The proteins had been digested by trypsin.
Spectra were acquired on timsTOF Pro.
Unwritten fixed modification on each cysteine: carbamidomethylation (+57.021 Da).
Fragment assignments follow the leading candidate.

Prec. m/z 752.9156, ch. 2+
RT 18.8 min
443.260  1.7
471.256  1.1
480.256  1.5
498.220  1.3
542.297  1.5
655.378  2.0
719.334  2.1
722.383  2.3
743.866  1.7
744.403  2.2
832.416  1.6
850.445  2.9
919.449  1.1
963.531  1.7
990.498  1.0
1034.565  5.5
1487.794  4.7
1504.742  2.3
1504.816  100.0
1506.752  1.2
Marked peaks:
480.256: y4
722.383: y6
850.445: y7
963.531: y8
1034.565: y9
471.256: b4
542.297: b5
655.378: b6
443.260: a4
744.403: prec-NH3 2+
1504.816: prec
First choice: KENVALQLEAAYR (0.90)
Monoisotopic mass: 1503.8045 Da; Error: +8.0 ppm; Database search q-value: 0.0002; Order taken from the database: K1-V4, L8-E9, A10-R13